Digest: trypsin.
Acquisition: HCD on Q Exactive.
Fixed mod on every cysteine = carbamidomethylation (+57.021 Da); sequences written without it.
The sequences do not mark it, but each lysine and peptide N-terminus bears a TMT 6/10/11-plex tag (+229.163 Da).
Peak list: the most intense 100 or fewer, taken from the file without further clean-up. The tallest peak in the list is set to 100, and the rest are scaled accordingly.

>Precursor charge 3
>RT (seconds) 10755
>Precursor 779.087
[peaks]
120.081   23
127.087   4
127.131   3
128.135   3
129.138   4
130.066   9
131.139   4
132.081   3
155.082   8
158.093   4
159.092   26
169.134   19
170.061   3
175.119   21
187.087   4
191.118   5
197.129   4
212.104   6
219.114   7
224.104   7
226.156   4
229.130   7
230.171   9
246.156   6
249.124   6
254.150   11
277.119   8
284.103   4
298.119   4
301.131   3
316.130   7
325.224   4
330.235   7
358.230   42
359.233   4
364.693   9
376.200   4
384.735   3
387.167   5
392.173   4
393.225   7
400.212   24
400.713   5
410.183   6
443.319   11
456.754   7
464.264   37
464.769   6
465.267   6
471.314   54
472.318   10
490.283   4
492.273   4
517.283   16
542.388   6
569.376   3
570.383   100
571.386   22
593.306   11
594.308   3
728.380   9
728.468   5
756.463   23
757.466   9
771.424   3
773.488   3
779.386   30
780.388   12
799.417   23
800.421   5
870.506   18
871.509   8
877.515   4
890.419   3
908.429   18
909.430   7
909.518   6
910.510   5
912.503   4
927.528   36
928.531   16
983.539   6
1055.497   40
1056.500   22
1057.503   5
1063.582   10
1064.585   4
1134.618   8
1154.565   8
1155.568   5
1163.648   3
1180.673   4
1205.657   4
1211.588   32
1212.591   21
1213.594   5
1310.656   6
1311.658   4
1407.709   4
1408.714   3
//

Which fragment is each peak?
175.119 -> y1 +R, 877.515 -> y7, 1063.582 -> y9 +GE, 1134.618 -> y10 +A, 1205.657 -> y11 +A, 517.283 -> b3 +SAE, 728.380 -> b5 +PN, 799.417 -> b6 +A, 912.503 -> b7 +L, 983.539 -> b8 +A, 158.093 -> y1-NH3, 771.424 -> a6, 120.081 -> imm. F, 230.171 -> cleaved tag, 127.131 -> reporter ion, 128.135 -> reporter ion, 129.138 -> reporter ion, 131.139 -> reporter ion, 800.421 -> b6 isotope, 1064.585 -> y9 isotope

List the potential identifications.
SAEPNALAFAAGETFLVLER
Confidence: 99%
Probable co-eluting peptide: QIVWNGPVGVFEWEAFAR, 3+, precursor 778.75. Ions: 246.156 -> y2, 393.225 -> y3, 464.264 -> y4, 471.314 -> b2, 570.383 -> b3, 593.306 -> y5, 756.463 -> b4, 779.386 -> y6, 870.506 -> b5, 908.429 -> y7, 927.528 -> b6, 1055.497 -> y8, 1154.565 -> y9, 1180.673 -> b9, 1211.588 -> y10, 1310.656 -> y11, 1407.709 -> y12